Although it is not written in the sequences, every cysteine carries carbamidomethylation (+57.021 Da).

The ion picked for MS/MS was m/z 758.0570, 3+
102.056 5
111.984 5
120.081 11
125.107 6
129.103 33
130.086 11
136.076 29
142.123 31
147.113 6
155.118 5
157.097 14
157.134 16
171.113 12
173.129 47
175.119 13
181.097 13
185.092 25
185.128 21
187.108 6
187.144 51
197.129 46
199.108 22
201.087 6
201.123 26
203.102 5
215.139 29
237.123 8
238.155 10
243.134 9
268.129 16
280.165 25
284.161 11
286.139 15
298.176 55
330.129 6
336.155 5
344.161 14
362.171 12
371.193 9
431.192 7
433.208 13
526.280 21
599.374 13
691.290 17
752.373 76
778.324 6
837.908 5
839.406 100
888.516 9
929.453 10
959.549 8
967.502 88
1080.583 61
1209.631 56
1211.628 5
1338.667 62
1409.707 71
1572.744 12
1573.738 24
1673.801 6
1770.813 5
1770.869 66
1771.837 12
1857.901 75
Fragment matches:
  175.12 y_1
  526.28 y_4
  752.37 y_6
  839.41 y_7
  967.50 y_8
  1080.58 y_9
  1209.63 y_10
  1338.67 y_11
  1409.71 y_12
  1673.80 y_14
  1770.87 y_15
  1857.90 y_16
  929.45 y_16^2
  215.14 b_2
  197.13 b_2-18
  298.18 b_3-18
  187.14 a_2
  157.10 int. SP-28
  171.11 int. PT-28
  173.13 int. TV-28
  181.10 int. PT-18
  185.09 int. SP
  187.11 int. VS
  199.11 int. PT
  201.09 int. AE
  201.12 int. TV
  203.10 int. TT
  243.13 int. EI
  268.13 int. SPT-18
  284.16 int. VSP
  286.14 int. SPT
  330.13 int. AEE
  336.16 int. TYA
  344.16 int. PTY-18
  362.17 int. PTY
  431.19 int. PEFG
  433.21 int. PTYA
  691.29 int. PTYAEE
  102.06 imm E
  120.08 imm F
  136.08 imm Y
Candidates:
1. ITTVSPTYAEEIKSPEFGFR 0.99
Mass error: +3.0 ppm
Protein: Glycogen synthase (glgA, S6A4N1)
Residues: 215-234
Residues the ladder does not order: I1-T2, T3-V4, T7-Y8, P15-E16, F17-F19

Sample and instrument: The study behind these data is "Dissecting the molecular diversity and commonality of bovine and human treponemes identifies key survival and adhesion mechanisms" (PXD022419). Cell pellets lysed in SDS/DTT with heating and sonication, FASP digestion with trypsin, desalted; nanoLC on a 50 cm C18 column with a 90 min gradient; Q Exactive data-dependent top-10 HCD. The sample: organism: Treponema pedis; material: cell pellet. Protease: trypsin. Spectrometer: Q Exactive.